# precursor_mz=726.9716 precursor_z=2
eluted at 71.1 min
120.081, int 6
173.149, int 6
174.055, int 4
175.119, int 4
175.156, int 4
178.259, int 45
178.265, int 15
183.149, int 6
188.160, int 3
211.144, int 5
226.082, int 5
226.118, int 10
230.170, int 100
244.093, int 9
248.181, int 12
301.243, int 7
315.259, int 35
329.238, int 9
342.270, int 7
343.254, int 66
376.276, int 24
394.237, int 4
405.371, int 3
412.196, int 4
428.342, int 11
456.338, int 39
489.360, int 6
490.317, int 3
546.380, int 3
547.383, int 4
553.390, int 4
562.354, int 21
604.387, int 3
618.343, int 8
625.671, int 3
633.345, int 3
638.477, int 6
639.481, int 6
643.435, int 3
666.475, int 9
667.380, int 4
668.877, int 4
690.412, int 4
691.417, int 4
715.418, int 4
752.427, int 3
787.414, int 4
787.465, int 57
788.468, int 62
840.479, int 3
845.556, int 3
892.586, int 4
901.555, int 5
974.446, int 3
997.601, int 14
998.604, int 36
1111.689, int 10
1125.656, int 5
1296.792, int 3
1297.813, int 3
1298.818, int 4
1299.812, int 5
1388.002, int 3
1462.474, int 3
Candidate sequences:
1) [TMT6plex]-IIPLPQWK[TMT6plex] [99%]
PTMs: a TMT 6/10/11-plex tag on the N-terminus and a TMT 6/10/11-plex tag on K8 | Calculated monoisotopic mass: 1451.9270 Da | Precursor mass error: +1.1 ppm | Matched intensity: 51% | Order not shown by the fragments: none
Assigned peaks: 230.170 [tag ion], 315.259 [a1], 343.254 [b1], 376.276 [y1], 394.237 [y4(2+)], 412.196 [PQW internal], 428.342 [a2], 456.338 [b2], 553.390 [b3], 562.354 [y2], 638.477 [a4], 666.475 [b4], 690.412 [y3], 787.465 [y4], 997.601 [y6]

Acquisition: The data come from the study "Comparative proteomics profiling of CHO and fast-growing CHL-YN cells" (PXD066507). Sample organism: Cricetulus griseus. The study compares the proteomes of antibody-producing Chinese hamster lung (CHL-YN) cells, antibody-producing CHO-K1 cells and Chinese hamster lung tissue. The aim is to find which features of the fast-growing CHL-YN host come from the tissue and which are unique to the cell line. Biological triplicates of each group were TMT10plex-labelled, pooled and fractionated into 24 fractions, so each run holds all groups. Sample conditions: tmt channels: CHO-K1-IgG cells, CHL-YN-IgG cells, lung tissue (triplicates); fraction: 23. The proteins underwent trypsin digestion. Acquired on Orbitrap Fusion Lumos with HCD.